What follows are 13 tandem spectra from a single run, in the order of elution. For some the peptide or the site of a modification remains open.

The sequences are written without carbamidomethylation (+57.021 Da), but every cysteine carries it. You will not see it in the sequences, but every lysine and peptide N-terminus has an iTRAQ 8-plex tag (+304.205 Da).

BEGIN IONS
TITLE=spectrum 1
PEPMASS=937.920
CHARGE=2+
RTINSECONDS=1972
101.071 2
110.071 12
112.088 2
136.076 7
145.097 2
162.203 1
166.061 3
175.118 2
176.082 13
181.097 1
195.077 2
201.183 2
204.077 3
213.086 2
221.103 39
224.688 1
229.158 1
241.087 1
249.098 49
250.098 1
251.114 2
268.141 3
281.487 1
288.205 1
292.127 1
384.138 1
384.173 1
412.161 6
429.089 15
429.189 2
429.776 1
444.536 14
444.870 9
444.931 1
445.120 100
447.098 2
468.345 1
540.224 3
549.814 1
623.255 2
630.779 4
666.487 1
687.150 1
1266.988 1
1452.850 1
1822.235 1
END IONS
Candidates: no confident match

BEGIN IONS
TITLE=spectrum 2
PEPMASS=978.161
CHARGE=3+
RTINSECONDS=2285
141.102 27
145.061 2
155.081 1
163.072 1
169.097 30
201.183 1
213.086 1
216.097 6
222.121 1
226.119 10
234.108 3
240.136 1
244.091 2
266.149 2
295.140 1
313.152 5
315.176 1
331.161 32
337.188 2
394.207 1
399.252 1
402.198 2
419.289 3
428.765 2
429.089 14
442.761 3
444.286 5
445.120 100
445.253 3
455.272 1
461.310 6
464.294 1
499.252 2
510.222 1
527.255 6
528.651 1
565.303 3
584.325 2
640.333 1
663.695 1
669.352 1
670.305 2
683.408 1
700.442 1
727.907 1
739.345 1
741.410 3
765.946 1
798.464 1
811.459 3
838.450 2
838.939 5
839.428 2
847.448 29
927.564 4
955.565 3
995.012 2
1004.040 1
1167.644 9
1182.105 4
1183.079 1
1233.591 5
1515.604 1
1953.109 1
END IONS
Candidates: {"RPAAPSAPDSARPDPGASLEDAPAPAGS": "near certain, 99%"}
Explained intensity: 41%
Peak annotations: y_2-H2O 145.061 | y_2 163.072 | y_3-H2O 216.097 | int PGA 226.119 | y_3 234.108 | int PAA 240.136 | int PAP 266.149 | y_4-H2O 313.152 | int SAR 315.176 | y_4 331.161 | int PAAP 337.188 | int PAPAG 394.207 | b_5++ 399.252 | y_5 402.198 | b_6++ 442.761 | b_1 461.310 | y_6 499.252 | int PDSAR 527.255 | b_9++ 584.325 | b_4-NH3 683.408 | b_4 700.442 | b_12++ 741.410 | b_14-H2O++ 838.450 | b_14-NH3++ 838.939 | b_14-NH3++ isotope 839.428 | b_14++ 847.448 | a_7 927.564 | b_7 955.565 | b_18-NH3++ 995.012 | b_9 1167.644 | b_21++ 1182.105

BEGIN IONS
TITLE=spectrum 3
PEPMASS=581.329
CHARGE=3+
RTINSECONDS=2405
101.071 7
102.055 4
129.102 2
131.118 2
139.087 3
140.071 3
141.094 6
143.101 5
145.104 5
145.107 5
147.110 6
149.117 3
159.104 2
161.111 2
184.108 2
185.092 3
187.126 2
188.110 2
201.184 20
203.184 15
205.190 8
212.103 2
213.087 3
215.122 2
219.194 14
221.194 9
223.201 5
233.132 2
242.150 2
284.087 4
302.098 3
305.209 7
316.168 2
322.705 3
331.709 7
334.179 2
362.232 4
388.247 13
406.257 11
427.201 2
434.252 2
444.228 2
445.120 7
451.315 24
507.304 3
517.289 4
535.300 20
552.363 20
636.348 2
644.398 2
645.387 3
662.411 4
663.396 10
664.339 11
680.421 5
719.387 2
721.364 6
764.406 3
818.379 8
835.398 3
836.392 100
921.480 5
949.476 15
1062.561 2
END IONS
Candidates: {"TEEGDLLQTK": "near certain, 99%"}
Explained intensity: 63%
Peak annotations: Q immonium 101.071 | E immonium 102.055 | int LQ 242.150 | int EGD-H2O 284.087 | int EGD 302.098 | intact tag 305.209 | y_3-H2O++ 331.709 | y_4-H2O++ 388.247 | b_1 406.257 | y_1 451.315 | a_2 507.304 | b_2-H2O 517.289 | b_2 535.300 | y_2 552.363 | a_3 636.348 | y_3-H2O 662.411 | y_3-NH3 663.396 | b_3 664.339 | y_3 680.421 | b_4 721.364 | b_5-H2O 818.379 | b_5 836.392 | a_6 921.480 | b_6 949.476 | b_7 1062.561

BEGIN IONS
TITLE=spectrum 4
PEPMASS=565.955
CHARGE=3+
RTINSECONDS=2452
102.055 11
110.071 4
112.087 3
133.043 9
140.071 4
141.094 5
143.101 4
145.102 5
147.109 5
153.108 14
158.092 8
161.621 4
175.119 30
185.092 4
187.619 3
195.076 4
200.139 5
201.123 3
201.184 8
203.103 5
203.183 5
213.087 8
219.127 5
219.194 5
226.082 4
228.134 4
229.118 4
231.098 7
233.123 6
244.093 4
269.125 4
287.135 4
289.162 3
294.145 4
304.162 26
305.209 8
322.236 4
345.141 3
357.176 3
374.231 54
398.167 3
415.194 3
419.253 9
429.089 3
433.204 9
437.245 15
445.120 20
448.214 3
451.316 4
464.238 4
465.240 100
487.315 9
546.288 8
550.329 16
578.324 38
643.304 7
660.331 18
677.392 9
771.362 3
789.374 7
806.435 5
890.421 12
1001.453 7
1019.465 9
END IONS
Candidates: {"CIVETENLEER": "near certain, 99%"}
Explained intensity: 67%
Peak annotations: E immonium 102.055 | R-NH3 immonium 112.087 | C(cam) immonium 133.043 | y_1-NH3 158.092 | y_1 175.119 | int NL-CO 200.139 | int VE-CO 201.123 | int ET-CO 203.103 | int ET-H2O 213.087 | int EN-H2O 226.082 | int NL 228.134 | int VE 229.118 | int ET 231.098 | int EN 244.093 | y_2-NH3 287.135 | y_2 304.162 | intact tag 305.209 | int TEN 345.141 | int ENL 357.176 | y_3-H2O 415.194 | y_3 433.204 | a_1 437.245 | b_1 465.240 | y_4 546.288 | a_2 550.329 | b_2 578.324 | y_5-NH3 643.304 | y_5 660.331 | b_3 677.392 | y_6-H2O 771.362 | y_6 789.374 | b_4 806.435 | y_7 890.421 | y_8-H2O 1001.453 | y_8 1019.465

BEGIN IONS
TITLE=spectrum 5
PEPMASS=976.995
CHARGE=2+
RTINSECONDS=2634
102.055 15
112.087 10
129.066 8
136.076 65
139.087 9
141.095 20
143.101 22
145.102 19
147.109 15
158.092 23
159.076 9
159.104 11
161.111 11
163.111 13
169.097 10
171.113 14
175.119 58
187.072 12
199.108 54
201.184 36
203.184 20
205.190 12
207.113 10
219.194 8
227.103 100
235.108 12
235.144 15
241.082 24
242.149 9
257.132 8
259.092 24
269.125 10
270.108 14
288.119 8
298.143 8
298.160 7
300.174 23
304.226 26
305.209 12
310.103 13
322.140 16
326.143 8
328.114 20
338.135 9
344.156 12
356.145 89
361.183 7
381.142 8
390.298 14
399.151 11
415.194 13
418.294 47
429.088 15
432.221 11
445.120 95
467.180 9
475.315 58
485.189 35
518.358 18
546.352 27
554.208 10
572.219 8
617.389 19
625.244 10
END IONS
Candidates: {"LGAAPEEESAYVAGER": "very likely, 90%"}
Explained intensity: 44%
Peak annotations: E immonium 102.055 | R-NH3 immonium 112.087 | Y immonium 136.076 | y_1-NH3 158.092 | y_1 175.119 | int ESA-H2O 270.108 | int ESA 288.119 | int APE 298.143 | intact tag 305.209 | int SAY 322.140 | int PEE-H2O 338.135 | y_3-NH3 344.156 | int PEE 356.145 | y_3 361.183 | a_1 390.298 | y_4-NH3 415.194 | b_1 418.294 | y_4 432.221 | b_2 475.315 | int PEEE 485.189 | a_3 518.358 | b_3 546.352 | int PEEES 572.219 | b_4 617.389

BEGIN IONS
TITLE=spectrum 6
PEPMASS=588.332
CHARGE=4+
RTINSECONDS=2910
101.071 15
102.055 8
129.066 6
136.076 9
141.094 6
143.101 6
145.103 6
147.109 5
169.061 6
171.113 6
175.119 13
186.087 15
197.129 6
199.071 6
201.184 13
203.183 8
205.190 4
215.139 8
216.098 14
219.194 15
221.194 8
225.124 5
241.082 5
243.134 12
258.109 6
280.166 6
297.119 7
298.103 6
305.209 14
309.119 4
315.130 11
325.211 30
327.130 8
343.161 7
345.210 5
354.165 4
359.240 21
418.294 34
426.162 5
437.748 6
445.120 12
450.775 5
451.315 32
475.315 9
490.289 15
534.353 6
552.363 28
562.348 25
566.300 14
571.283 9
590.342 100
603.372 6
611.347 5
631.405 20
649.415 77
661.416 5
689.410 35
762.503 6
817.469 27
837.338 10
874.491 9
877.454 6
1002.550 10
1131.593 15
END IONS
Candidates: {"IGDVQGQELESQLPTK": "near certain, 99%"}
Explained intensity: 68%
Peak annotations: Q immonium 101.071 | E immonium 102.055 | int QG 186.087 | int EL-CO 215.139 | int SQ 216.098 | int EL-H2O 225.124 | int EL 243.134 | int QE 258.109 | int GQE-H2O 297.119 | intact tag 305.209 | int GQE 315.130 | y_3++ 325.211 | int DVQ 343.161 | b_1 418.294 | y_1 451.315 | b_2 475.315 | y_2-H2O 534.353 | y_2 552.363 | a_3 562.348 | b_3 590.342 | y_3-H2O 631.405 | y_3 649.415 | a_4 661.416 | b_4 689.410 | y_4 762.503 | b_5 817.469 | b_6 874.491 | b_7 1002.550 | b_8 1131.593

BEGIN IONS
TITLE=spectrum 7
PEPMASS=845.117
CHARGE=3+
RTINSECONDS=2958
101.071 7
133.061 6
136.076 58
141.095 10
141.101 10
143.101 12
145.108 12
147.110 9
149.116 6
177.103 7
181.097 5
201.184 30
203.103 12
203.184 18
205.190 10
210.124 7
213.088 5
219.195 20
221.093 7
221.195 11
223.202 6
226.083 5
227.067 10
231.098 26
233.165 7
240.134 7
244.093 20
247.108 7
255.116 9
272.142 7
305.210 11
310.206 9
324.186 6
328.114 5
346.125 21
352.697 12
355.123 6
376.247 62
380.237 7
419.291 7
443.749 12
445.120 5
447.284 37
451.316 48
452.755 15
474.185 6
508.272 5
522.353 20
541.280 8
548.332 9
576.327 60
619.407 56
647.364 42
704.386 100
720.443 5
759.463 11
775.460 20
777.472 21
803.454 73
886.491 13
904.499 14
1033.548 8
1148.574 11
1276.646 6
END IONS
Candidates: {"AAEAGVTEDQYGFLGTPAK": "near certain, 99%"}
Explained intensity: 72%
Peak annotations: Q immonium 101.071 | Y immonium 136.076 | int TE-CO 203.103 | int TE-H2O 213.088 | int YG 221.093 | int TE 231.098 | int DQ 244.093 | intact tag 305.210 | y_3++ 310.206 | int TED-H2O 328.114 | int TED 346.125 | b_1 376.247 | y_5-H2O++ 380.237 | a_2 419.291 | b_2 447.284 | y_1 451.316 | int TEDQ 474.185 | y_2 522.353 | a_3 548.332 | b_3 576.327 | y_3 619.407 | b_4 647.364 | b_5 704.386 | y_5-H2O 759.463 | a_6 775.460 | y_5 777.472 | b_6 803.454 | b_7-H2O 886.491 | b_7 904.499 | b_8 1033.548 | b_9 1148.574

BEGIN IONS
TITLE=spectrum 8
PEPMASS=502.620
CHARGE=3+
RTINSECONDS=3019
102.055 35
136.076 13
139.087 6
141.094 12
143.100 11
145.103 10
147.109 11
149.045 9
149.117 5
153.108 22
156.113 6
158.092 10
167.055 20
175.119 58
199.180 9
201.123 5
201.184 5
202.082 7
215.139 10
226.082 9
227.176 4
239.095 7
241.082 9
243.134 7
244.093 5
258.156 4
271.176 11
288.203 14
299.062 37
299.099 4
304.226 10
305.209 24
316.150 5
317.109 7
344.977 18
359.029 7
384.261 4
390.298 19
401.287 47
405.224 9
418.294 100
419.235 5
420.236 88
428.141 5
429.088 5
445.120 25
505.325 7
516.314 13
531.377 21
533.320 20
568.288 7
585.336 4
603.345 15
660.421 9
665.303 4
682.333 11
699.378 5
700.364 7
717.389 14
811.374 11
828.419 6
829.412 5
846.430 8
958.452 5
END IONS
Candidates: {"ILEENSDLIR": "near certain, 99%"}
Explained intensity: 54%
Peak annotations: E immonium 102.055 | y_1-NH3 158.092 | y_1 175.119 | int LI-CO 199.180 | int NS 202.082 | int LE-CO 215.139 | int EN-H2O 226.082 | int LI 227.176 | int LE 243.134 | int EN 244.093 | y_2-NH3 271.176 | y_2 288.203 | int NSD-H2O 299.099 | intact tag 305.209 | int SDL 316.150 | int NSD 317.109 | y_3-NH3 384.261 | a_1 390.298 | y_3 401.287 | b_1 418.294 | y_4 516.314 | b_2 531.377 | y_5-H2O 585.336 | y_5 603.345 | b_3 660.421 | y_6-H2O 699.378 | y_6-NH3 700.364 | y_6 717.389 | y_7-H2O 828.419 | y_7-NH3 829.412 | y_7 846.430 | y_8-NH3 958.452

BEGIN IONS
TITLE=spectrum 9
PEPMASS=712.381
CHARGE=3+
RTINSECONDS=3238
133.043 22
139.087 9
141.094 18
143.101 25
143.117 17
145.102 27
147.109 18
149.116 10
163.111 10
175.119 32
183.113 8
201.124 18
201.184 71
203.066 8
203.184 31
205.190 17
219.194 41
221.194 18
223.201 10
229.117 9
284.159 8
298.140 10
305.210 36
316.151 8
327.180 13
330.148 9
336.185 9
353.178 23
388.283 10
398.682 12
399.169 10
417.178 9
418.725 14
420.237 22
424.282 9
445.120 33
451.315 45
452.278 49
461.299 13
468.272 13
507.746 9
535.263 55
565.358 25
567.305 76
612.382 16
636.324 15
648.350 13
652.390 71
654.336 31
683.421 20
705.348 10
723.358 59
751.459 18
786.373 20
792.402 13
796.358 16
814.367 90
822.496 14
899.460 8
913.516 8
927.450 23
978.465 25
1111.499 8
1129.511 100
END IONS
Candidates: {"FDSCLSDLAAVSNK": "near certain, 99%"}
Explained intensity: 46%
Peak annotations: C(cam) immonium 133.043 | int LSD-H2O 298.140 | intact tag 305.210 | int LSD 316.151 | a_1 424.282 | y_1 451.315 | b_1 452.278 | y_2 565.358 | b_2 567.305 | b_3-H2O 636.324 | y_3 652.390 | b_3 654.336 | y_4 751.459 | a_4 786.373 | b_4-H2O 796.358 | b_4 814.367 | y_5 822.496 | a_5 899.460 | b_5 927.450 | b_7-H2O 1111.499 | b_7 1129.511

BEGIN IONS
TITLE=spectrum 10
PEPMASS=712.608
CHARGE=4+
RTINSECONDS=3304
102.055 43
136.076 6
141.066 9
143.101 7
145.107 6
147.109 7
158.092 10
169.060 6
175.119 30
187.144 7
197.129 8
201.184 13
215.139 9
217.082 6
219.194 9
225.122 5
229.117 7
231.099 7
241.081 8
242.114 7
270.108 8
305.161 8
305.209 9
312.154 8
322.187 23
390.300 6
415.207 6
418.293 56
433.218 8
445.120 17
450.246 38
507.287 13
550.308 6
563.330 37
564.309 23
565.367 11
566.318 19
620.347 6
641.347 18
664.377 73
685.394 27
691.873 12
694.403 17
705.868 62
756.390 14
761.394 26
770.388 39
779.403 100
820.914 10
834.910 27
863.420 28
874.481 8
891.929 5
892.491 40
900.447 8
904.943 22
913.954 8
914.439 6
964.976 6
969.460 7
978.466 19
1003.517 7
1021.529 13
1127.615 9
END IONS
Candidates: {"LFEYRNPGEEEGTEIDTLQFR": "near certain, 99%"}
Explained intensity: 79%
Peak annotations: E immonium 102.055 | Y immonium 136.076 | y_1-NH3 158.092 | y_1 175.119 | int TL-CO 187.144 | int TL-H2O 197.129 | int TL 215.139 | int DT 217.082 | int ID 229.117 | int TE 231.099 | y_2-NH3 305.161 | intact tag 305.209 | y_2 322.187 | a_1 390.300 | b_1 418.293 | y_3-NH3 433.218 | y_3 450.246 | b_5++ 507.287 | y_4 563.330 | b_6++ 564.309 | b_2 565.367 | b_8++ 641.347 | y_5 664.377 | b_3 694.403 | b_9++ 705.868 | y_6-H2O 761.394 | b_10++ 770.388 | y_6 779.403 | b_11++ 834.910 | b_12++ 863.420 | y_7-H2O 874.481 | y_7 892.491 | b_13-H2O++ 904.943 | b_13++ 913.954 | b_14-H2O++ 969.460 | b_14++ 978.466 | y_8-H2O 1003.517 | y_8 1021.529 | b_6 1127.615

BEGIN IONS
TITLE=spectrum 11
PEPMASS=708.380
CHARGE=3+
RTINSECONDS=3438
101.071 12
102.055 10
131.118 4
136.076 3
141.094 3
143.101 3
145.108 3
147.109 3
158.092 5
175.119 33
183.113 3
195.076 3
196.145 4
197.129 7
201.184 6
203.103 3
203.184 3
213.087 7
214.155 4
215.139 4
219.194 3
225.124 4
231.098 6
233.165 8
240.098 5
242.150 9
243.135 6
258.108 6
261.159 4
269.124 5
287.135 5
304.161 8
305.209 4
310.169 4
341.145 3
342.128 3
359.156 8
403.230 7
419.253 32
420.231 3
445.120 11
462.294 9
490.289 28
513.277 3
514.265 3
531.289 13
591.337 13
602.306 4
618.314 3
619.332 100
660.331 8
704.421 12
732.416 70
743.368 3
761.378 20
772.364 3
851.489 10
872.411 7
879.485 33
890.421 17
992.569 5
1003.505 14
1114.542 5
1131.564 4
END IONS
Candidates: {"NAELFLQLETEQVER": "near certain, 99%"}
Explained intensity: 88%
Peak annotations: Q immonium 101.071 | E immonium 102.055 | y_1-NH3 158.092 | y_1 175.119 | int ET-CO 203.103 | int ET-H2O 213.087 | int LQ-CO 214.155 | int EL-CO 215.139 | int EL-H2O 225.124 | int ET 231.098 | int LF-CO 233.165 | int EQ-H2O 240.098 | int LQ 242.150 | int EL 243.135 | int EQ 258.108 | int LF 261.159 | y_2-NH3 287.135 | y_2 304.161 | intact tag 305.209 | int TEQ-H2O 341.145 | int TEQ 359.156 | y_3 403.230 | b_1 419.253 | a_2 462.294 | b_2 490.289 | y_4-H2O 513.277 | y_4-NH3 514.265 | y_4 531.289 | a_3 591.337 | b_3-NH3 602.306 | b_3 619.332 | y_5 660.331 | a_4 704.421 | b_4 732.416 | y_6-H2O 743.368 | y_6 761.378 | a_5 851.489 | y_7-H2O 872.411 | b_5 879.485 | y_7 890.421 | b_6 992.569 | y_8 1003.505 | y_9-NH3 1114.542 | y_9 1131.564

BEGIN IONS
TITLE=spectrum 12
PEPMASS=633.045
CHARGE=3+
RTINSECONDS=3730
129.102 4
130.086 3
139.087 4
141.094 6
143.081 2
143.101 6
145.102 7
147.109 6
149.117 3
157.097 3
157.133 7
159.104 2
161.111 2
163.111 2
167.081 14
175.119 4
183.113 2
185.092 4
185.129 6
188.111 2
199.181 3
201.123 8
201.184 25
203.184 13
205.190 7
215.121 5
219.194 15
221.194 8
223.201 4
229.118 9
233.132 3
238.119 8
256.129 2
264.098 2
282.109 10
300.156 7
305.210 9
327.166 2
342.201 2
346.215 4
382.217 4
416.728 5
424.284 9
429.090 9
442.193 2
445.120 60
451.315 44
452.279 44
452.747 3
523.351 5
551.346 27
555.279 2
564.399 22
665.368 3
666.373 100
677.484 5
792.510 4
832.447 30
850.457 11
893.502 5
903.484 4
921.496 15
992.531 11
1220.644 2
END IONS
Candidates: {"FVDPSAALDLLK": "near certain, 99%"}
Explained intensity: 64%
Peak annotations: int AA 143.081 | int PS-CO 157.097 | int AL-CO 157.133 | int PS-H2O 167.081 | int PS 185.092 | int AL 185.129 | int LD-CO 201.123 | int LD 229.118 | int PSA-H2O 238.119 | int PSA 256.129 | int ALD 300.156 | intact tag 305.210 | int PSAA 327.166 | int LDL 342.201 | a_1 424.284 | y_1 451.315 | b_1 452.279 | a_2 523.351 | b_2 551.346 | int PSAALD 555.279 | y_2 564.399 | b_3 666.373 | y_3 677.484 | y_4 792.510 | b_5-H2O 832.447 | b_5 850.457 | a_6 893.502 | b_6-H2O 903.484 | b_6 921.496 | b_7 992.531 | b_9 1220.644

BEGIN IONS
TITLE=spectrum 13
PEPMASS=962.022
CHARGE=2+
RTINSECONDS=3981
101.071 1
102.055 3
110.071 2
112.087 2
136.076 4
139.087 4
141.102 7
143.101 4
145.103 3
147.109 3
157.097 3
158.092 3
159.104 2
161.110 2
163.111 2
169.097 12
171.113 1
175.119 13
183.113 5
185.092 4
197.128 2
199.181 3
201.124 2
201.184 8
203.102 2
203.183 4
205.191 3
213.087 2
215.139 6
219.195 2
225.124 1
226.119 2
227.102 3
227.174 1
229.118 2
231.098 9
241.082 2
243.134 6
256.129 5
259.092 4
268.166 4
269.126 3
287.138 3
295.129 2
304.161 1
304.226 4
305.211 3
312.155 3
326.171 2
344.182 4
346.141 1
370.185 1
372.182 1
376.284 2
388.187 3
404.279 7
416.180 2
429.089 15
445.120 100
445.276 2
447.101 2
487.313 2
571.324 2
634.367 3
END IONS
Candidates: {"VTELLEEFSPAVER": "very likely, 90%"}
Explained intensity: 13%
Peak annotations: E immonium 102.055 | R-NH3 immonium 112.087 | y_1-NH3 158.092 | y_1 175.119 | y_2-NH3 287.138 | y_2 304.161 | intact tag 305.211 | a_1 376.284 | b_1 404.279 | b_2-H2O 487.313 | y_5 571.324 | b_3 634.367

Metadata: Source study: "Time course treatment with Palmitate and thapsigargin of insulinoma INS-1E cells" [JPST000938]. The sample was obtained from Rattus rattus. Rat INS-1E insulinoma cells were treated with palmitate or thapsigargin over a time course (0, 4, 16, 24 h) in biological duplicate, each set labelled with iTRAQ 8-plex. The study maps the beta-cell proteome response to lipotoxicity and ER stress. Enzyme used for proteolysis: trypsin. Instrument: LTQ Orbitrap Velos (fragmentation by HCD).